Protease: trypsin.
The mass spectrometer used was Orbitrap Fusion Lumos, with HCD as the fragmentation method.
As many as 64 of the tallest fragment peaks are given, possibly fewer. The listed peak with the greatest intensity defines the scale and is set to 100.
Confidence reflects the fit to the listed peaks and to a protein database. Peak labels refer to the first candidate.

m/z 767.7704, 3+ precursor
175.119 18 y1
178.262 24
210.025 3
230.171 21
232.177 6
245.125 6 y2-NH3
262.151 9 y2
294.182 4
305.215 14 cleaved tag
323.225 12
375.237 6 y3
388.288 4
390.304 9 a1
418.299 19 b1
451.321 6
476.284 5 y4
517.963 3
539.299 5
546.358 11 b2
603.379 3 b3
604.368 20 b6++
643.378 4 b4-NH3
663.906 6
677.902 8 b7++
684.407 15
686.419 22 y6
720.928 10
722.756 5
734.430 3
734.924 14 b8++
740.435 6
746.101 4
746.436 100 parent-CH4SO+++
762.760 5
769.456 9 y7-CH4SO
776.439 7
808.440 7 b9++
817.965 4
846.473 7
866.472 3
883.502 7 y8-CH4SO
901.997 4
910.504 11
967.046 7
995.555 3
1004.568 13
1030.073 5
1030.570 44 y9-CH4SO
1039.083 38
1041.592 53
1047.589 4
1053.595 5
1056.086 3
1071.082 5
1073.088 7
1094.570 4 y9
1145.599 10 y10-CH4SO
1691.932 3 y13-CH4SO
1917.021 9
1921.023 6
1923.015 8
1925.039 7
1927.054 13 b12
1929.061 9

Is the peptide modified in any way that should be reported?
Yes. Mods: a TMTpro tag on the N-terminus, a TMTpro tag on K5 and oxidation on M9.

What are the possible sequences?
(+304.21)-LQGGK(+304.21)DFNM(+15.99)PLTISR
Chance of being right: 0.99

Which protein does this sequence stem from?
LIM domain-binding protein 3 (Ldb3, Q9JKS4), residues 17 to 31.

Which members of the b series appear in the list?
b1, b2, b3, b6, b7, b8, b9 and b12.

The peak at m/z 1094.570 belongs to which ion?
m/z 1094.570 is y9: the last 9 residues (FNMPLTISR), charge 1+.

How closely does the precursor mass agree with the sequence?
Theoretical m/z = 767.7675, thus error = +3.7 ppm.